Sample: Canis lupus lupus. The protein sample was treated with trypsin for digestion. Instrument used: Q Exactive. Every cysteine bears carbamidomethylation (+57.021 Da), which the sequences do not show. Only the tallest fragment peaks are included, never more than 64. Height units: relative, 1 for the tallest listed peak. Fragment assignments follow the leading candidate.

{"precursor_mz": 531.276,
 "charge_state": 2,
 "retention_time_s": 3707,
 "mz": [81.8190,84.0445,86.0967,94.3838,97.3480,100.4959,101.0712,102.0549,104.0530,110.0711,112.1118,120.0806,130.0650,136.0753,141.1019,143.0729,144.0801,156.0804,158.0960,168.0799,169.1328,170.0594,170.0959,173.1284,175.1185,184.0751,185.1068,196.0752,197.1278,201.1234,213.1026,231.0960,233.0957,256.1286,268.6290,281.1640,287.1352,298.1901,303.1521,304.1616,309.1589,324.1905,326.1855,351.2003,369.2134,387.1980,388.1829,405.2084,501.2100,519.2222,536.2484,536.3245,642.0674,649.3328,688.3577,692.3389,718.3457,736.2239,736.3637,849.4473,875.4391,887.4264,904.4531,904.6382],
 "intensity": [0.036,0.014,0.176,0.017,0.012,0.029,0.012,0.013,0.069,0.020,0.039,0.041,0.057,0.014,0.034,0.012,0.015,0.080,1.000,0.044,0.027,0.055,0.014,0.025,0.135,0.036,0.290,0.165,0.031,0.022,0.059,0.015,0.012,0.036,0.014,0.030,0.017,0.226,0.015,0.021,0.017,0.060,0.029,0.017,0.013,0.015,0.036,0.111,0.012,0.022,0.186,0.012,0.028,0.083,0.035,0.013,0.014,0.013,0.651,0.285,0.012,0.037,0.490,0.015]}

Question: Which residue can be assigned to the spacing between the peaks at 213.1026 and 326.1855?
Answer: The interval measures 113.0829 and matches leucine or isoleucine (L/I), residue mass 113.0841.

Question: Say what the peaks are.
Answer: 175.1185 is y1 +R | 304.1616 is y2 +E | 405.2084 is y3 +T | 536.2484 is y4 +M | 268.6290 is y4^2 | 649.3328 is y5 +I | 736.3637 is y6 +S | 849.4473 is y7 +I | 213.1026 is b1 +[Delta:H(2)C(2)]-W | 326.1855 is b2 +I | 887.4264 is b7 | 287.1352 is y2-NH3 | 387.1980 is y3-H2O | 388.1829 is y3-NH3 | 519.2222 is y4-NH3 | 185.1068 is a1 | 298.1901 is a2 | 173.1284 is internal IS-CO | 201.1234 is internal IS | 231.0960 is internal TE | 233.0957 is internal MT | 84.0445 is immonium E-H2O | 86.0967 is immonium L/I | 102.0549 is immonium E | 104.0530 is immonium M

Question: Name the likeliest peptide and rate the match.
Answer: [Delta:H(2)C(2)]-WISIMTER (prob. 0.85); anything else (prob. 0.15)

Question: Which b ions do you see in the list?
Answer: b1, b2 and b7.